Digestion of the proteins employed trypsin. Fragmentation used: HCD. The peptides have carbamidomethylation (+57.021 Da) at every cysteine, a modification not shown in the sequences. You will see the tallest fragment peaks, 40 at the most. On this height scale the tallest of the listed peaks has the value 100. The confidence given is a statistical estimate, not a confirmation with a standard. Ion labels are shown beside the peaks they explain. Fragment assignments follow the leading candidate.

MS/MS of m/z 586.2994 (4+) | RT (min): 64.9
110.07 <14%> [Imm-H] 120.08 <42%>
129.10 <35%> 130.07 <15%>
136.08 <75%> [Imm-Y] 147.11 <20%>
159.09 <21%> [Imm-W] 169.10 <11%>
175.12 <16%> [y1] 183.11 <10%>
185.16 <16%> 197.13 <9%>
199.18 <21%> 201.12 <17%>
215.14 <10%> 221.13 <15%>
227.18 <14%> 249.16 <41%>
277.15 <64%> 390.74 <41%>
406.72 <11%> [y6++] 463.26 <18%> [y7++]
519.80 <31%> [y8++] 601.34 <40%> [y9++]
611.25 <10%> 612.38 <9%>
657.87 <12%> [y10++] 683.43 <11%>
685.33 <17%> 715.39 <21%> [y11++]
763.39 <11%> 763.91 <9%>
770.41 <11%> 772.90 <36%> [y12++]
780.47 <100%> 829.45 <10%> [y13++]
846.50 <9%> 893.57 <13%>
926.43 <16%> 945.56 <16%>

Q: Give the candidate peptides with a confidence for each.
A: WNQQQLDDLYLIAICHRR (firm)

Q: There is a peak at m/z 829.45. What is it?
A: For m/z 829.45, the assignment is y13++: the last 13 residues (LDDLYLIAICHRR), charge 2+.

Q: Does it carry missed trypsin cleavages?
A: Yes; the enzyme missed 1, after R17.

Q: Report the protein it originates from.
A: m7GpppX diphosphatase (DCPS, Q96C86, Homo sapiens), residues 208 to 225 (not unique: other genes encoding it, 1).